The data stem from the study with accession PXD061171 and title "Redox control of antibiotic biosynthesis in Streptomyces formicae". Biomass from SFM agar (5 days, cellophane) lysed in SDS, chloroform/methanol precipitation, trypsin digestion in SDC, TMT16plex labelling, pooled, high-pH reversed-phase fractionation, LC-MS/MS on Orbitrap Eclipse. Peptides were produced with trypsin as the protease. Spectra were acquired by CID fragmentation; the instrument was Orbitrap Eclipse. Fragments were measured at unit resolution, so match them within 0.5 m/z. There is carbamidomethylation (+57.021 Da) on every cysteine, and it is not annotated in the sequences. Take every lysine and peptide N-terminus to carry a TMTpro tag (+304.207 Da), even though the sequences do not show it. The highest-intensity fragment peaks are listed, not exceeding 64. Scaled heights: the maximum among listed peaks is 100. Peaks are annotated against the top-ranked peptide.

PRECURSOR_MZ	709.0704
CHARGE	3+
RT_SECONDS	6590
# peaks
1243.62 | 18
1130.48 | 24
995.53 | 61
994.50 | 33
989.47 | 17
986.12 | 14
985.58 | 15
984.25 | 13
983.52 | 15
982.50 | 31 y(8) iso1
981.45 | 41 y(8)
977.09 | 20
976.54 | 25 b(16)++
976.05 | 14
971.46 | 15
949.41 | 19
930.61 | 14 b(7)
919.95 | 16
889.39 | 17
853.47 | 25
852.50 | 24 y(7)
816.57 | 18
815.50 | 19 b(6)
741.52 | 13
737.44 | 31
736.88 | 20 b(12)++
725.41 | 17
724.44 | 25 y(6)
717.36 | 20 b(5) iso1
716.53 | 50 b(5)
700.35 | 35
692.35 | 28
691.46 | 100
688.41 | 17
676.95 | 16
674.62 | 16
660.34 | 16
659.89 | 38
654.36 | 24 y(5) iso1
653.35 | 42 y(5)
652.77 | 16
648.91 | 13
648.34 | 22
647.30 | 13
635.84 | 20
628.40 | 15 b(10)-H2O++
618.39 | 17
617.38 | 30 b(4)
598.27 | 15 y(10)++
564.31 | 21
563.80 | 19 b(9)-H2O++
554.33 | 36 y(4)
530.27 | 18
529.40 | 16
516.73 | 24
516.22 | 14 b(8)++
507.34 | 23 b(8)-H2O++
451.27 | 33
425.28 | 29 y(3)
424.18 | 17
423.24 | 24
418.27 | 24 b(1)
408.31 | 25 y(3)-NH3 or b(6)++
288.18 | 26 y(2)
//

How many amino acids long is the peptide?
It contains 17 residues.

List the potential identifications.
IAAGVVDTLEQAVEHIR
ID confidence: high, 99%